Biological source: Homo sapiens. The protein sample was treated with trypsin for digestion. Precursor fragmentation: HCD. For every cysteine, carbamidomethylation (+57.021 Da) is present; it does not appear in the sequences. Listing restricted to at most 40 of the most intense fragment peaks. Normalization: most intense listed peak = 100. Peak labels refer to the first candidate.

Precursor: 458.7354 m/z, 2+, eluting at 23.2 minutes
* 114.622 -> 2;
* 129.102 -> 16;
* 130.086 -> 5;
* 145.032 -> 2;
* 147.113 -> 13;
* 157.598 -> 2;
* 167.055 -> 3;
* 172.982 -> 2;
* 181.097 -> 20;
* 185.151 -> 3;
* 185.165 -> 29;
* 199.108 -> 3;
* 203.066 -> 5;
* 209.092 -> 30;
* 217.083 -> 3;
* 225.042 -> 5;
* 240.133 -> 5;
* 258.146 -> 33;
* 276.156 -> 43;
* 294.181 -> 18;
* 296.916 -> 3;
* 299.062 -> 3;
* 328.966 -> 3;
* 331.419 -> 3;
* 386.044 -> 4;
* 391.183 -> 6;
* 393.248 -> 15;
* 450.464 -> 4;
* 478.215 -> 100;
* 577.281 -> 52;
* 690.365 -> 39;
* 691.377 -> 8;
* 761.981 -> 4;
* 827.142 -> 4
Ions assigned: 147.113 is y1 | 276.156 is y2 | 391.183 is y3 | 478.215 is y4 | 577.281 is y5 | 690.365 is y6 | 129.102 is y1-H2O | 130.086 is y1-NH3 | 258.146 is y2-H2O | 209.092 is b2-H2O | 199.108 is a2 | 203.066 is SD internal
Ranking:
#1 EPLVSDEK - 99%
PTMs: none | Molecular formula: C39H65N9O16 | Theoretical neutral mass: 915.4549 Da | Intensity explained: 70% | Protein match: Dual specificity protein kinase TTK (TTK, P33981) | Precursor neutral mass: 915.456 Da | Residues whose order the peaks leave open: E1-P2